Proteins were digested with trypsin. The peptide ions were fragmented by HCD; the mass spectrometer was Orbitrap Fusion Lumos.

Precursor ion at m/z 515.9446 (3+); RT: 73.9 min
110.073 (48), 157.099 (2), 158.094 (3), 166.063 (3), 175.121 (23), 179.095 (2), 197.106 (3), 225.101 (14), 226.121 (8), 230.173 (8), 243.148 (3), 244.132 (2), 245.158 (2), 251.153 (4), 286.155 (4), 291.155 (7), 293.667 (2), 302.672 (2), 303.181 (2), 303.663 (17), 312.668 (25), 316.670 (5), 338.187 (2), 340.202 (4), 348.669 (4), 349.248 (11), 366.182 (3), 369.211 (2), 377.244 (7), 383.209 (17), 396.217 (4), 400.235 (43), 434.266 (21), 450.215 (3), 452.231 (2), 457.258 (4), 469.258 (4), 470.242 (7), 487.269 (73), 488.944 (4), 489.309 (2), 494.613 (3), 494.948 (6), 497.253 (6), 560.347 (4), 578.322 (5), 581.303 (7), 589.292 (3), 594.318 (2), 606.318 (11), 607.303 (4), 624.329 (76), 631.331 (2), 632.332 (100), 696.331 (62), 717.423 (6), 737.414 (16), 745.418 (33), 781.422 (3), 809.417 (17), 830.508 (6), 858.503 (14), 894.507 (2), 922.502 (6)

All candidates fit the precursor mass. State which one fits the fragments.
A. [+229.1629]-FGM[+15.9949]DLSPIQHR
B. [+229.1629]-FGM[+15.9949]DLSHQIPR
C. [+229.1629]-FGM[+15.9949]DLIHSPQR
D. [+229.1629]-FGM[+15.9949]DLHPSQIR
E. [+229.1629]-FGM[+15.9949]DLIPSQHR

Pick C, [+229.1629]-FGM[+15.9949]DLIHSPQR. How many b and y ions match? 8 for A, 8 for B, 14 for C, 8 for D and 11 for E.

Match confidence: secure
Matched peaks:
ion	m/z
imm. H	110.073
y1-NH3+	158.094
y1+	175.121
int HS-CO	197.106
int HS	225.101
int PQ	226.121
tag ion	230.173
int IH	251.153
y2-NH3+	286.155
y2+	303.181
y5-H2O++	303.663
y5++	312.668
int IHS	338.187
a1+	349.248
y6++	369.211
b1+	377.244
y3-NH3+	383.209
y3+	400.235
b2+	434.266
int HSPQ	450.215
y4-H2O+	469.258
y4-NH3+	470.242
y4+	487.269
parent-CH4SO+++	494.613
b3+	581.303
y5-H2O+	606.318
y5-NH3+	607.303
y5+	624.329
b4-CH4SO+	632.332
b4+	696.331
y6+	737.414
b5-CH4SO+	745.418
a5+	781.422
b5+	809.417
b6-CH4SO+	858.503
a6+	894.507
b6+	922.502